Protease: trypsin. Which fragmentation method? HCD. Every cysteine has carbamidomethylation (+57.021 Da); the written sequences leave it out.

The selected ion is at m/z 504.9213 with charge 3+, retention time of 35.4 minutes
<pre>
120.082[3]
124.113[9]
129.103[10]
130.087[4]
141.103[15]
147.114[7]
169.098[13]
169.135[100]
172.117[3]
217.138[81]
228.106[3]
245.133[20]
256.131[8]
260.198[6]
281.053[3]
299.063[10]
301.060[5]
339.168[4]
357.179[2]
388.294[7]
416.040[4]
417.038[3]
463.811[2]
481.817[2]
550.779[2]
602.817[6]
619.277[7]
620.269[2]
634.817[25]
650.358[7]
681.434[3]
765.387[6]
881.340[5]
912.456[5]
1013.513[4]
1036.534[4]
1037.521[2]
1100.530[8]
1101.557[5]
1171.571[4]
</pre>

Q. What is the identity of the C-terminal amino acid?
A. That is lysine (K).

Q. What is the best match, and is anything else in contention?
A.
#1 IMPASTFDM(+15.99)DKLK, 99%

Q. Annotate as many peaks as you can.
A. 120.082 is immonium F, 129.103 is y1-H2O, 130.087 is y1-NH3, 141.103 is int(PA-CO), 147.114 is y1, 169.098 is int(PA), 217.138 is a2, 245.133 is b2, 256.131 is int(PAS), 260.198 is y2, 357.179 is int(PAST), 388.294 is y3, 602.817 is y11-CH4SO 2+, 619.277 is int(PASTFD), 634.817 is y11 2+, 650.358 is y5, 765.387 is y6, 912.456 is y7, 1013.513 is y8, 1036.534 is y9-CH4SO, 1100.530 is y9, 1171.571 is y10